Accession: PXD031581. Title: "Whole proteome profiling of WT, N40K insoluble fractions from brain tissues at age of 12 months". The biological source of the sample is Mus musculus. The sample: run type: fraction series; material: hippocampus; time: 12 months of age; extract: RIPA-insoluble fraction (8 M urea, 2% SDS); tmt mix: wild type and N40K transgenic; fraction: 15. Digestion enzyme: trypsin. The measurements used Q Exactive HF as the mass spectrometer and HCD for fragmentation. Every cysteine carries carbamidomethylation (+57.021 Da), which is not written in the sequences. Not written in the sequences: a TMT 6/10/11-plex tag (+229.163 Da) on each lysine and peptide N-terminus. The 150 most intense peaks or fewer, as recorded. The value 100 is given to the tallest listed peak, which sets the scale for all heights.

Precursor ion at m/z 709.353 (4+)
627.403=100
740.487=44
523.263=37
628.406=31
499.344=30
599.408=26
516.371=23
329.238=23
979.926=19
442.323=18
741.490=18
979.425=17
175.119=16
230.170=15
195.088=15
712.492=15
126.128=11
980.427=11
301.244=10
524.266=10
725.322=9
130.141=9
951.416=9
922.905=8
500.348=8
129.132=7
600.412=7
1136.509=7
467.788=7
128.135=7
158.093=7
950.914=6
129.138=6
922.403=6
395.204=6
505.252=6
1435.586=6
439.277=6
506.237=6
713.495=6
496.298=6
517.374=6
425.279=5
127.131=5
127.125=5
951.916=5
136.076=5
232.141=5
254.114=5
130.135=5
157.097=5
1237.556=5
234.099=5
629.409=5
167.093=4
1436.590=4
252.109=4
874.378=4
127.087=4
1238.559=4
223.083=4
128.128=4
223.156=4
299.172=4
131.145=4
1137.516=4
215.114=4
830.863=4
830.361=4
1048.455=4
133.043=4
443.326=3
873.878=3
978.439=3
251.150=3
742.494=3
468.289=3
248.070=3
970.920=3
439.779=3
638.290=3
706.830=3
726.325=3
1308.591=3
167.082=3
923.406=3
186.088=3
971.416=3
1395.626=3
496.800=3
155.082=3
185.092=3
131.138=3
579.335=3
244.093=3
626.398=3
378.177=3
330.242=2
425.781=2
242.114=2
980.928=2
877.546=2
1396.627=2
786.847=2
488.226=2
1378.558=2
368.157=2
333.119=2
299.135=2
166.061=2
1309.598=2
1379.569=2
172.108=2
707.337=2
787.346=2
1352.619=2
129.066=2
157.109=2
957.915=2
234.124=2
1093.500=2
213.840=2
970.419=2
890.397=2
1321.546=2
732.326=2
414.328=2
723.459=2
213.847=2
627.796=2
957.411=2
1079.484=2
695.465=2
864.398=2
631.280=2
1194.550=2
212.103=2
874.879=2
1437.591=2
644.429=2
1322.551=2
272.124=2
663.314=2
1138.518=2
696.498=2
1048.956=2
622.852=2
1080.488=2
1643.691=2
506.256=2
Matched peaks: 175.119 y1 +R, 232.141 y2 +G, 395.204 y3 +Y, 523.263 y4 +Q, 638.290 y5 +D, 725.322 y6 +S, 627.796 y11++, 663.314 y12++ +A, 706.830 y13++ +S, 786.847 y14++ +C, 830.361 y15++ +S, 873.878 y16++ +S, 922.403 y17++ +P, 950.914 y18++ +G, 979.425 y19++ +G, 329.238 b1 +V, 442.323 b2 +L, 499.344 b3 +G, 627.403 b4 +Q, 740.487 b5 +L, 877.546 b6 +H, 439.277 b6++, 467.788 b7++ +G, 496.298 b8++ +G, 157.109 y1-H2O, 158.093 y1-NH3, 215.114 y2-NH3, 378.177 y3-NH3, 505.252 y4-H2O, 506.237 y4-NH3, 864.398 y7-NH3, 978.439 y8-NH3, 1079.484 y9-NH3, 1136.509 y10-NH3, 1237.556 y11-NH3, 1308.591 y12-NH3, 1395.626 y13-NH3, 970.419 y19-H2O++, 970.920 y19-NH3++, 723.459 b5-NH3, 579.335 b10-H2O++, 622.852 b11-H2O++, 301.244 a1, 414.328 a2, 599.408 a4, 712.492 a5, 127.087 internal GP-CO, 155.082 internal GP, 157.097 internal PS-CO, 167.082 internal PS-H2O, 167.093 internal HG-CO, 185.092 internal PS, 186.088 internal GQ, 195.088 internal HG, 212.103 internal GGP, 223.156 internal LH-CO, 242.114 internal GPS, 244.093 internal DQ, 248.070 internal SC, 251.150 internal LH, 252.109 internal HGG, 254.114 internal PSS-H2O, 272.124 internal PSS, 299.135 internal GGPS, 299.172 internal LGQ, 133.043 imm. C(cam), 136.076 imm. Y, 230.170 tag ion, 126.128 reporter ion, 127.125 reporter ion, 127.131 reporter ion, 128.128 reporter ion, 128.135 reporter ion, 129.132 reporter ion, 129.138 reporter ion, 130.135 reporter ion, 130.141 reporter ion, 131.138 reporter ion, 131.145 reporter ion, 330.242 b1 isotope, 439.779 b6++ isotope, 443.326 b2 isotope, 468.289 b7++ isotope, 496.800 b8++ isotope, 500.348 b3 isotope, 506.256 y4-H2O isotope, 524.266 y4 isotope, 600.412 a4 isotope, 628.406 b4 isotope, 629.409 b4 2nd isotope, 707.337 y13++ isotope, 713.495 a5 isotope, 726.325 y6 isotope, 741.490 b5 isotope, 742.494 b5 2nd isotope, 787.346 y14++ isotope, 830.863 y15++ isotope, 874.378 y16++ isotope, 874.879 y16++ 2nd isotope, 922.905 y17++ isotope, 923.406 y17++ 2nd isotope, 951.416 y18++ isotope, 951.916 y18++ 2nd isotope, 971.416 y19-NH3++ isotope, 979.926 y19++ isotope, 980.427 y19++ 2nd isotope, 980.928 y19++ 3rd isotope, 1080.488 y9-NH3 isotope, 1137.516 y10-NH3 isotope, 1138.518 y10-NH3 2nd isotope, 1238.559 y11-NH3 isotope, 1309.598 y12-NH3 isotope, 1396.627 y13-NH3 isotope
Suggested sequence: VLGQLHGGPSSCSATGTNRSDQYGR
P(correct): 99%
Elemental formula: C113[13C]4H189N38[15N]O41S
From protein: Protease 1 (P15636)
Residues: 410-434
Organism: Achromobacter lyticus
Neutral mass: 2833.383 Da